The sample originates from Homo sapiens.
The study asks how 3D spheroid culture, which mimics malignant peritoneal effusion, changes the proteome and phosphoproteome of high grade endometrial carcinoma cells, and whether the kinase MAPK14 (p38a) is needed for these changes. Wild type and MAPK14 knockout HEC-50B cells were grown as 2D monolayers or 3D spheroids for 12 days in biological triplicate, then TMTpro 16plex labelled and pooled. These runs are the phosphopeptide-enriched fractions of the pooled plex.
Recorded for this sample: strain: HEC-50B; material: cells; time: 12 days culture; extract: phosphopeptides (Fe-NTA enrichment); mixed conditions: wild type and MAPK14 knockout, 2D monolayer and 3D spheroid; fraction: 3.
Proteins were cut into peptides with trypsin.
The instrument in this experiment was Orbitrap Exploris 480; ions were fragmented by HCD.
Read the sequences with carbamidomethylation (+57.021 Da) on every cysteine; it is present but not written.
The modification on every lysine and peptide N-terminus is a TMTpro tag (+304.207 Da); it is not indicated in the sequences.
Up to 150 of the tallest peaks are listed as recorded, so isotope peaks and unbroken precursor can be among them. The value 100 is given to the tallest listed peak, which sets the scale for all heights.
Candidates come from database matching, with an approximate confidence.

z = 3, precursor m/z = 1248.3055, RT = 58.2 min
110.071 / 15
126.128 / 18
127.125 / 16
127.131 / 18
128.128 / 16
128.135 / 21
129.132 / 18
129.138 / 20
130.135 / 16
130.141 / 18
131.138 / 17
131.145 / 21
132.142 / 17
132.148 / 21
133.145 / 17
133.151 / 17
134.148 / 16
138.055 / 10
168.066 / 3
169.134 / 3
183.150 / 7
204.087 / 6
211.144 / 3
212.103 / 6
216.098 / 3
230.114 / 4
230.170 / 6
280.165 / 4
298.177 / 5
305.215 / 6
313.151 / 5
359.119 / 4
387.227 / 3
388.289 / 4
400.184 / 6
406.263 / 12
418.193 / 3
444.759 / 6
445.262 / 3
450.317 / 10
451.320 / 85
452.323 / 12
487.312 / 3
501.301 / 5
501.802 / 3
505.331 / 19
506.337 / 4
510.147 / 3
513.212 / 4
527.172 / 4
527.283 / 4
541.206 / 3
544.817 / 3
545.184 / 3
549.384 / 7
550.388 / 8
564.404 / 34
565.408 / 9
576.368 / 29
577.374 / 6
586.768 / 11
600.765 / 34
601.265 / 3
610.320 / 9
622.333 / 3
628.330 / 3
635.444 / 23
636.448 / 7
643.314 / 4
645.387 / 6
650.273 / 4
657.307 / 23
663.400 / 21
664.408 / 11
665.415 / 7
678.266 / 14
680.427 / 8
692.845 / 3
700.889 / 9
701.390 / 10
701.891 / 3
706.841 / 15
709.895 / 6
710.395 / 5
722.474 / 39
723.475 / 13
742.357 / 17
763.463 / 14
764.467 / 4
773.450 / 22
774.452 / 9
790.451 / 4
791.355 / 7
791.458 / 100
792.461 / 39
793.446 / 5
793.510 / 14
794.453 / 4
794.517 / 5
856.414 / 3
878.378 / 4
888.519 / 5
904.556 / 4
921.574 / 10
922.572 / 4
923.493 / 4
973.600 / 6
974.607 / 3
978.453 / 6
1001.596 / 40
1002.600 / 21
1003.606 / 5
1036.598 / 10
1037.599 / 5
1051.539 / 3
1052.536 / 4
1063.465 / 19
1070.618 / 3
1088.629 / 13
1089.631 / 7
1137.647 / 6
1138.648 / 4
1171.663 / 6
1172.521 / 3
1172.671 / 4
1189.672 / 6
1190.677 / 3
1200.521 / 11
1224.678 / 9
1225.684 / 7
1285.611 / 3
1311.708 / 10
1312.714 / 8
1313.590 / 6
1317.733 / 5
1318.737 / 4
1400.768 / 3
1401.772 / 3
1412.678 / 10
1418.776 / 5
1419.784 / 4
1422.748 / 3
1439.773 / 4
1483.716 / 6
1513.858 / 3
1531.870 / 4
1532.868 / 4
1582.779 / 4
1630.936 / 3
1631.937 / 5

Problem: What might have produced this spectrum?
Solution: TVASQPISTQTLVEGENDEQSSTDQASAIK (prob. 0.99)

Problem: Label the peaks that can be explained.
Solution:
- 451.32: y1
- 564.40: y2
- 635.44: y3
- 722.47: y4
- 793.51: y5
- 921.57: y6
- 1036.60: y7
- 1137.65: y8
- 1224.68: y9
- 1311.71: y10
- 1439.77: y11
- 406.26: b1
- 505.33: b2
- 576.37: b3
- 663.40: b4
- 791.46: b5
- 888.52: b6
- 1001.60: b7
- 1088.63: b8
- 1189.67: b9
- 1317.73: b10
- 1418.78: b11
- 1531.87: b12
- 1630.94: b13
- 1422.75: y11-NH3
- 645.39: b4-H2O
- 773.45: b5-H2O
- 1070.62: b8-H2O
- 1171.66: b9-H2O
- 1400.77: b11-H2O
- 1513.86: b12-H2O
- 763.46: a5
- 973.60: a7
- 183.15: int PI-CO
- 211.14: int PI
- 212.10: int TQ-H2O
- 216.10: int SQ
- 230.11: int TQ
- 280.17: int PIS-H2O
- 298.18: int PIS
- 313.15: int SQP
- 359.12: int END
- 418.19: int STQT
- 527.28: int PISTQ
- 628.33: int PISTQT
- 305.22: tag ion
- 126.13: reporter ion
- 127.13: reporter ion
- 127.13: reporter ion
- 128.13: reporter ion
- 128.14: reporter ion
- 129.13: reporter ion
- 129.14: reporter ion
- 130.14: reporter ion
- 130.14: reporter ion
- 131.14: reporter ion
- 131.15: reporter ion
- 132.14: reporter ion
- 132.15: reporter ion
- 133.15: reporter ion
- 133.15: reporter ion
- 134.15: reporter ion
- 452.32: y1 isotope
- 506.34: b2 isotope
- 565.41: y2 isotope
- 577.37: b3 isotope
- 636.45: y3 isotope
- 664.41: b4 isotope
- 665.42: b4 2nd isotope
- 723.48: y4 isotope
- 764.47: a5 isotope
- 774.45: b5-H2O isotope
- 792.46: b5 isotope
- 794.52: y5 isotope
- 922.57: y6 isotope
- 974.61: a7 isotope
- 1002.60: b7 isotope
- 1003.61: b7 2nd isotope
- 1037.60: y7 isotope
- 1089.63: b8 isotope
- 1138.65: y8 isotope
- 1172.67: b9-H2O isotope
- 1190.68: b9 isotope
- 1225.68: y9 isotope
- 1312.71: y10 isotope
- 1318.74: b10 isotope
- 1401.77: b11-H2O isotope
- 1419.78: b11 isotope
- 1532.87: b12 isotope
- 1631.94: b13 isotope

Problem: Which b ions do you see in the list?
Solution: b1, b2, b3, b4, b5, b6, b7, b8, b9, b10, b11, b12 and b13.

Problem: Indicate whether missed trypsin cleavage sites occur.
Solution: Missed cleavages: none.

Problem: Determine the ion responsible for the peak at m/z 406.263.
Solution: For m/z 406.263, the assignment is b1: the first residue (T), charge 1+.

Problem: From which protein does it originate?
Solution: E3 ubiquitin-protein ligase UBR4 (UBR4, Q5T4S7), residues 205 to 234.